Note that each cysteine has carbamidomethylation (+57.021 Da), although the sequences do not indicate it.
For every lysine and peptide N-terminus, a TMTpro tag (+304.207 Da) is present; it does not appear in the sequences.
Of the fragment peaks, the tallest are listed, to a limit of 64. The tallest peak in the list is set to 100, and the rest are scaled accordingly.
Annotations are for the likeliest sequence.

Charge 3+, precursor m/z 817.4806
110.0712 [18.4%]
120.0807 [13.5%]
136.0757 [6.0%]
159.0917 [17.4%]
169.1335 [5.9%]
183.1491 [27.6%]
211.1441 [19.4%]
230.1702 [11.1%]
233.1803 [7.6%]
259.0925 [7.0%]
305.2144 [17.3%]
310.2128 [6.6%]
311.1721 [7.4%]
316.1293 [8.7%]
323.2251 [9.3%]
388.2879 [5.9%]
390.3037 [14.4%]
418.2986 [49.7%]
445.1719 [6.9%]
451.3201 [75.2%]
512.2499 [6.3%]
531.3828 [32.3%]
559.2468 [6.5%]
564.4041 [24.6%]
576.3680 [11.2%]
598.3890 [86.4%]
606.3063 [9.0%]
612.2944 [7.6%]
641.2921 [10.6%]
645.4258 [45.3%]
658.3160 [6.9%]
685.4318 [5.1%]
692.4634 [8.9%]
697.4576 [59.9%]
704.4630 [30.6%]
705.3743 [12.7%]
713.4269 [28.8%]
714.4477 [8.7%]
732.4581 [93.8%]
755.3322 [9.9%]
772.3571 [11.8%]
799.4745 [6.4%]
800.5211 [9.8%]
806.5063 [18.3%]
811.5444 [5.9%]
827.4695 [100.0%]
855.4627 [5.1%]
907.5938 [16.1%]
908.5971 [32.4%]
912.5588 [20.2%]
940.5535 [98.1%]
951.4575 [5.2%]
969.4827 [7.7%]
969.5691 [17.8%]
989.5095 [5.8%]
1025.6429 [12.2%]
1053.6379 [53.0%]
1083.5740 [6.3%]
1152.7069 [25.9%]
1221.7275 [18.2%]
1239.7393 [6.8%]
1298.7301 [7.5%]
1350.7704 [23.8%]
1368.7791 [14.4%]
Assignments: y1 +K = 451.3201 | y2 +L = 564.4041 | y3 +Q = 692.4634 | y4 +N = 806.5063 | y5 +Y = 969.5691 | y8 +SEL = 1298.7301 | b3 +TLG = 576.3680 | b4 +H = 713.4269 | b5 +N = 827.4695 | b6 +L = 940.5535 | b7 +L = 1053.6379 | b8 +V = 1152.7069 | b9 +S = 1239.7393 | b10 +E = 1368.7791 | b9-18 = 1221.7275 | b10-18 = 1350.7704 | a4 = 685.4318 | a5 = 799.4745 | a6 = 912.5588 | a7 = 1025.6429 | immonium H = 110.0712 | immonium Y = 136.0757 | intact tag = 305.2144
Assignment: TLGHNLLVSELYNQLK (98%)
Elemental formula: C99[13C]14H186N24[15N]4O31; Share of listed intensity explained: 45%; Bonds covered: 13 of 15; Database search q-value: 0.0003; Source protein: Cullin-4A (Cul4a, B2RYJ3); Taxon: Rattus norvegicus; Observed mass: 2449.420 Da; Order taken from the database: T1-G3

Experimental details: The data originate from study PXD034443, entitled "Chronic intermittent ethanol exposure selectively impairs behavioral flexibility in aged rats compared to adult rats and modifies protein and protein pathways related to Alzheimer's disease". The specimen is from Rattus norvegicus. Experimental condition: material: hippocampus; time: aged (70 weeks old at start); tmt mix: ethanol gavage and water gavage rats; fraction: 15. Protein digestion was performed with trypsin. Instrument of acquisition: Q Exactive HF.